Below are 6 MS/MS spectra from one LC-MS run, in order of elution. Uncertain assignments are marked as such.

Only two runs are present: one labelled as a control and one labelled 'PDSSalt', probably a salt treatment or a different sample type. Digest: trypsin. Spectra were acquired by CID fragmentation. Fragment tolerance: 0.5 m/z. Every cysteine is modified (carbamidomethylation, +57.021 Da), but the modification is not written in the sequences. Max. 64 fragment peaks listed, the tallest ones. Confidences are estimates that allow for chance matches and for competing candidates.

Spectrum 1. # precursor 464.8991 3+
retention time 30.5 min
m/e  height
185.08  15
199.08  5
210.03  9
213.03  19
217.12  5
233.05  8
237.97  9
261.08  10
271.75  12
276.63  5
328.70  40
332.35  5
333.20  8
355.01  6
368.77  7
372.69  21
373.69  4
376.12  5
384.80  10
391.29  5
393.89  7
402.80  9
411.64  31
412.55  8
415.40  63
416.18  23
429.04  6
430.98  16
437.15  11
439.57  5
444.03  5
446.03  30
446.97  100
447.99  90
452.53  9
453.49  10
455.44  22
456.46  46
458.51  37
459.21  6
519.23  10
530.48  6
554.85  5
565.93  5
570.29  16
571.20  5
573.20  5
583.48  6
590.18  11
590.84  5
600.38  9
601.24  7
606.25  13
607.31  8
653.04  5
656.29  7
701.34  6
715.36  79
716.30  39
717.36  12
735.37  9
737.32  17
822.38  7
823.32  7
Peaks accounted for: 333.20 [y3], 519.23 [y4], 606.25 [y5], 735.37 [y6], 822.38 [y7], 411.64 [y7++], 653.04 [y12++], 570.29 [b6], 393.89 [b8++], 437.15 [b9++], 530.48 [b10++], 565.93 [b11++], 402.80 [y7-H2O++], 384.80 [b8-H2O++], 458.51 [precursor-H2O+++], 571.20 [b6 iso1]
Suggested sequence: SGKPSISESWADK via the M+1 peak
Probability correct: 0.99
Calculated mass: 1390.6729 Da; Neutral mass: 1391.675 Da (M+1 peak)

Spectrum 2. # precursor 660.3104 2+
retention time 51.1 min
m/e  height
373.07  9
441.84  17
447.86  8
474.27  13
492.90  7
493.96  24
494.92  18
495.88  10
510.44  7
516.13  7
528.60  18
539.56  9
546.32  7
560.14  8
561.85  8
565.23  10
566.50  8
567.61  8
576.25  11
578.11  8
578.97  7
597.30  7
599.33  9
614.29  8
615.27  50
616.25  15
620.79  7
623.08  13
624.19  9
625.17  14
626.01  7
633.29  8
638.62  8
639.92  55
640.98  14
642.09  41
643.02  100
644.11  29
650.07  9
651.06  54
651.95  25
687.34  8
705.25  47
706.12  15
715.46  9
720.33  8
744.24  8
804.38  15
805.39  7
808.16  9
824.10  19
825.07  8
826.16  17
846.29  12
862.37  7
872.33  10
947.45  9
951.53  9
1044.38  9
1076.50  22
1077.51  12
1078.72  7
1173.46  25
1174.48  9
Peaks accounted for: 576.25 [y5], 705.25 [y6], 804.38 [y7], 951.53 [y8], 516.13 [b5], 615.27 [b6], 744.24 [b7], 872.33 [b8], 1044.38 [b10], 1173.46 [b11], 597.30 [b6-H2O], 651.06 [precursor-H2O++], 616.25 [b6 iso1], 706.12 [y6 iso1], 805.39 [y7 iso1], 1174.48 [b11 iso1]
Suggested sequence: EAPAFVEQATEQ
Probability correct: 0.99
Calculated mass: 1318.6041 Da; Mass error: +1.6 ppm; Neutral mass: 1318.606 Da

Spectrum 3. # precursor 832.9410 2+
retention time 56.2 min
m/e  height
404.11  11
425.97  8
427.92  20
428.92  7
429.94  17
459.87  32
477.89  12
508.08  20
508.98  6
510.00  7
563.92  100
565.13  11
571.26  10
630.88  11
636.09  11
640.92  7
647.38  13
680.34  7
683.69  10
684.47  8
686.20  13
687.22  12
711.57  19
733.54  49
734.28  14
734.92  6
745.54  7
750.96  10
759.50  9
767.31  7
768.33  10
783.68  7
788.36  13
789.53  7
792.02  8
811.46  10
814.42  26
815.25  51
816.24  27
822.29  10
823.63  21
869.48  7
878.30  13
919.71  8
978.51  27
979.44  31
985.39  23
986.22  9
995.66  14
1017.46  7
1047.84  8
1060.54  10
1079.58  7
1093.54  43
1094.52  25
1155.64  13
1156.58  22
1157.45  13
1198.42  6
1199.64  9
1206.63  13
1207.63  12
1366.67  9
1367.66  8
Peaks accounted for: 647.38 [y6], 978.51 [y9], 1093.54 [y10], 1206.63 [y11], 1366.67 [y12], 733.54 [y13++], 571.26 [b5], 686.20 [b6], 1017.46 [b9], 823.63 [precursor-H2O++], 1094.52 [y10 iso1], 1207.63 [y11 iso1], 1367.66 [y12 iso1]
Suggested sequence: VVVCIDPAYSQTLAK via the M+1 peak
Probability correct: 0.99
Calculated mass: 1662.8651 Da; Neutral mass: 1663.867 Da (M+1 peak)

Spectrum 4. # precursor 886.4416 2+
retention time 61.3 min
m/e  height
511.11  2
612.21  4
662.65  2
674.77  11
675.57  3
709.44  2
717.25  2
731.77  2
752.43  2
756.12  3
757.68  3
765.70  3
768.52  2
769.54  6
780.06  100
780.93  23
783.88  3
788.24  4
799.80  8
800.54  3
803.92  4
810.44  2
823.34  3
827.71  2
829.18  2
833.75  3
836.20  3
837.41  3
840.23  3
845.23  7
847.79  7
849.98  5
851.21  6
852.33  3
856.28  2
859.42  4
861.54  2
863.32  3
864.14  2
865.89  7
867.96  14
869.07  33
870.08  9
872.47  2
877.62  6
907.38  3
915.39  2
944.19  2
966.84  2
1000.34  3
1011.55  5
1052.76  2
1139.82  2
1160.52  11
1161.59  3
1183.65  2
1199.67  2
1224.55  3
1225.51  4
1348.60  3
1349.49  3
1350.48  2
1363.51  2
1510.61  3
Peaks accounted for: 1348.60 [y12], 674.77 [y12++], 780.06 [y14++], 1199.67 [b10], 1510.61 [b13], 861.54 [y8-H2O], 1349.49 [y12 iso1]
Suggested sequence: IVPLPDQECFPDVGGK via the M+1 peak
Probability correct: 0.60
Alternatives: anything else (prob. 0.40)
Neutral mass: 1770.869 Da (M+1 peak)

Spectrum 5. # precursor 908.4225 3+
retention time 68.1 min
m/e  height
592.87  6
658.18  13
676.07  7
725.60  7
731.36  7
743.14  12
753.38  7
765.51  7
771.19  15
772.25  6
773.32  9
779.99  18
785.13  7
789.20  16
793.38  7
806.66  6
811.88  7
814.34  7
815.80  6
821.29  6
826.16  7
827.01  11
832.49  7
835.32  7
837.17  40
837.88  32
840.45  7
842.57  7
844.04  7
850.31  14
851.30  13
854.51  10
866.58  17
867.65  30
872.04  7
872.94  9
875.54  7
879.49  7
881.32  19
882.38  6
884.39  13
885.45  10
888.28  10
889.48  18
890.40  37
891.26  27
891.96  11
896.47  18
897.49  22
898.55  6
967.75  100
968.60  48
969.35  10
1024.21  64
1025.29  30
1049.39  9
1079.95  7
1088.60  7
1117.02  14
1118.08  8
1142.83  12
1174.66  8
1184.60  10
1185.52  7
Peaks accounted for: 832.49 [y7], 1184.60 [y11], 779.99 [y15++], 837.17 [y16++], 967.75 [y18++], 1024.21 [y19++], 1088.60 [y20++], 1117.02 [y21++], 1174.66 [y22++], 789.20 [b8], 1049.39 [b10], 889.48 [b18++], 658.18 [b7-H2O], 884.39 [b9-H2O], 771.19 [b8-H2O or y15-H2O++], 1185.52 [y11 iso1]
Suggested sequence: GDSDDGEILFDGESTPAALIADKEEK via the M+1 peak
Probability correct: 0.90
Calculated mass: 2721.2505 Da; Neutral mass: 2722.246 Da (M+1 peak)

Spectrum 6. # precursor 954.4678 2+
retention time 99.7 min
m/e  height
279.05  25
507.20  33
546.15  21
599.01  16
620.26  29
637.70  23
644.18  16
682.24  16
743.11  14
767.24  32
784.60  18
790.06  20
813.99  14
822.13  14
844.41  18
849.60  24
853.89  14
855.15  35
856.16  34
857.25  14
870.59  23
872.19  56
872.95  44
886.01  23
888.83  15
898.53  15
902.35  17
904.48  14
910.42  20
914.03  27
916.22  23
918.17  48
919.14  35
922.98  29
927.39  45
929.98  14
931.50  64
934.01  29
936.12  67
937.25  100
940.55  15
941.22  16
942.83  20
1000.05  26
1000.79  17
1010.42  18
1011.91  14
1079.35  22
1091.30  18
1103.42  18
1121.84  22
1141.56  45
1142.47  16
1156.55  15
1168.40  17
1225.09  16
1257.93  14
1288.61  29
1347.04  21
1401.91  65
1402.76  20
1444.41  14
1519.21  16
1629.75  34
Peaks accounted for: 279.05 [y2], 507.20 [y4], 767.24 [y6], 1010.42 [y9], 898.53 [b9], 1288.61 [b13], 1629.75 [b16], 620.26 [y5 or b7-H2O], 1141.56 [y10 or b12]
Suggested sequence: VAPGDVVEMSGVFLPMPY
Probability correct: 0.45
Alternatives: anything else (prob. 0.55)
Neutral mass: 1906.921 Da